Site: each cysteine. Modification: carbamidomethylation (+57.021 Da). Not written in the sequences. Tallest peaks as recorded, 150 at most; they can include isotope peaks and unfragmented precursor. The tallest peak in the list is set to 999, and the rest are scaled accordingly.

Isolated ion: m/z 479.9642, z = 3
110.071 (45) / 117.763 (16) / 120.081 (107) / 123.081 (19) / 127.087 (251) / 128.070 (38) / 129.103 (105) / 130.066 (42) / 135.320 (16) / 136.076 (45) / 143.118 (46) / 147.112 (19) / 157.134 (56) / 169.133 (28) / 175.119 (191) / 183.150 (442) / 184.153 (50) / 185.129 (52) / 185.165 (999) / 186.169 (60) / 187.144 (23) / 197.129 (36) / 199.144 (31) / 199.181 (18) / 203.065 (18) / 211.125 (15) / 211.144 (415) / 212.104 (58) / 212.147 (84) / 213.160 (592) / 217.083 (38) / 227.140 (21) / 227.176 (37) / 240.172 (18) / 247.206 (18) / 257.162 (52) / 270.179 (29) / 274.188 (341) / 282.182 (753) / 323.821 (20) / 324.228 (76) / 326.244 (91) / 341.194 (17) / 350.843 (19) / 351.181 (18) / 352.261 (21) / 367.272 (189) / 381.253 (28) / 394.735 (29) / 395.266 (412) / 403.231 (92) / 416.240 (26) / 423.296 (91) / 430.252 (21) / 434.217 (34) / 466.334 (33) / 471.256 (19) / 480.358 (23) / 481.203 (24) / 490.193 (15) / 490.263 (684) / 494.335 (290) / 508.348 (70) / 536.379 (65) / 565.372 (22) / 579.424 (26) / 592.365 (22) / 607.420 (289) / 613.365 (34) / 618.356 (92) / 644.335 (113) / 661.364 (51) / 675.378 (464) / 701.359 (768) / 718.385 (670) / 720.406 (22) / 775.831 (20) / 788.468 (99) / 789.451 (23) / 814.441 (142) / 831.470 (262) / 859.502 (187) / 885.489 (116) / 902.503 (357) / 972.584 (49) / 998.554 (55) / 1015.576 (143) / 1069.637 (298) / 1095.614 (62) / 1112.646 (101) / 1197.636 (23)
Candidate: LVLPLAIGK(carb)SEVR (fairly confident)
Modifications: carbamylation on K9
Formula: C65H116N18O18
Monoisotopic mass: 1436.8715 Da
Error: -0.5 ppm
Intensity explained: 71%
Bond coverage: 11 of 12
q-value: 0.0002
Taxon: Enterobacter cloacae
Precursor neutral mass: 1436.871 Da
Stretches of unproven order: L1-V2
Assigned peaks: 175.119 [y1], 274.188 [y2], 403.231 [y3], 490.263 [y4], 661.364 [y5], 718.385 [y6], 831.470 [y7], 416.240 [y7++], 902.503 [y8], 1112.646 [y10], 613.365 [y11++], 213.160 [b2], 326.244 [b3], 423.296 [b4], 536.379 [b5], 607.420 [b6], 257.162 [y2-NH3], 644.335 [y5-NH3], 701.359 [y6-NH3], 814.441 [y7-NH3], 885.489 [y8-NH3], 1095.614 [y10-NH3], 185.165 [a2], 579.424 [a6], 157.134 [internal LA-CO], 183.150 [internal LP-CO], 185.129 [internal LA], 211.144 [internal LP], 217.083 [internal SE], 282.182 [internal PLA], 324.228 [internal LPL], 395.266 [internal LPLA], 184.153 [internal LP-CO iso1], 186.169 [a2 iso1], 212.147 [internal LP iso1]

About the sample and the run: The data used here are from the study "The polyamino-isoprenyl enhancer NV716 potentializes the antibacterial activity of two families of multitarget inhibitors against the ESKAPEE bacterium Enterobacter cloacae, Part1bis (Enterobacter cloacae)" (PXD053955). The biological source of the sample is Enterobacter cloacae. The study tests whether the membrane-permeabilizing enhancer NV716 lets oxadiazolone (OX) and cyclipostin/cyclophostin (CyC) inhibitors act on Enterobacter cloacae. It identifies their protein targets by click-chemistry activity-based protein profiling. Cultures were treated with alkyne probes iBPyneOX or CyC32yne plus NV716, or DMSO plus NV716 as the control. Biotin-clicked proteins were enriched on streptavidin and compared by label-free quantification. The sample: strain: ATCC 23355; material: cell lysate; extract: streptavidin enrichment of click-labelled proteins. The protease here was trypsin. MS instrument: Q Exactive Plus. Fragments with a clear isotope pattern were recalculated as singly charged ions.